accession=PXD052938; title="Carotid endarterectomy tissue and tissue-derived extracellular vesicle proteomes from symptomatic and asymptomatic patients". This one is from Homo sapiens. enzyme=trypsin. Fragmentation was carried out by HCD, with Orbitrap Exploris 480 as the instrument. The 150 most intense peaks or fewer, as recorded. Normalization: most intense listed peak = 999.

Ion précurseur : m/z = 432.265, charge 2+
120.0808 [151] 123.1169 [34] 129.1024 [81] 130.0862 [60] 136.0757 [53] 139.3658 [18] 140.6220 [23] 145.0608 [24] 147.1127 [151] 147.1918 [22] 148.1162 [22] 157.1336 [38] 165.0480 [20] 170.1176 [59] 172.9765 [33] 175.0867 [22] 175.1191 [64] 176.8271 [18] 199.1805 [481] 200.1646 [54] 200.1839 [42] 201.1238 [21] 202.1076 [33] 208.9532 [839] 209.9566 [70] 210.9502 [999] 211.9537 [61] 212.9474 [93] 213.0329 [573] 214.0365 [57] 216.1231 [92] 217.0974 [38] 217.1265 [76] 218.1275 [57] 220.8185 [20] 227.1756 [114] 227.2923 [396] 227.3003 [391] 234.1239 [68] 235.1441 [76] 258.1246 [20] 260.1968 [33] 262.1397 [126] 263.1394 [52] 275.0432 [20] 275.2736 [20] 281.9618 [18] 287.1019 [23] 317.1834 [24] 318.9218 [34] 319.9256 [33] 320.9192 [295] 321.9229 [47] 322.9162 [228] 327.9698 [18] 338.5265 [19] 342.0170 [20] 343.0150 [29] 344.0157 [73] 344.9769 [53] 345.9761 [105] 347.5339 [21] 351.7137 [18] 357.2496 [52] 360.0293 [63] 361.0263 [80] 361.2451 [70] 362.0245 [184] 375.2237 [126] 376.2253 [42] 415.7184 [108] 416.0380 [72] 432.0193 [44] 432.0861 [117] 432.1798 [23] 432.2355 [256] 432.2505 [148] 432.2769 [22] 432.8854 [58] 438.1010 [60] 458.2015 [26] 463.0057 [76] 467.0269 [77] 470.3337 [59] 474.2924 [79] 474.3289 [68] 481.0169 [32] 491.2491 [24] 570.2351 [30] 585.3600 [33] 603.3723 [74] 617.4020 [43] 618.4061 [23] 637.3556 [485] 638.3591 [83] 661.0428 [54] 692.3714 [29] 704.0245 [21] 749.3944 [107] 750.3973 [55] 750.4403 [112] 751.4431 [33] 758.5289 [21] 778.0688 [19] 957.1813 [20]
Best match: LIYVLDK, confident
Modified residues: none | Theoretical neutral mass: 862.5164 Da | Explained intensity: 21% | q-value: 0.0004 | Peptide ends: one end was not made by the enzyme
Fragment annotation: y1-18 (129.1024), y1-17 (130.0862), immonium Y (136.0757), y1 (147.1127), y1 M+1 (148.1162), a2 (199.1805), a2 M+1 (200.1839), b2 (227.1756), y2 (262.1397), y3 (375.2237), internal IYV (376.2253), y4 (474.2924), internal YVLD (491.2491), y5 (637.3556), y5 M+1 (638.3591), y6 (750.4403), y6 M+1 (751.4431)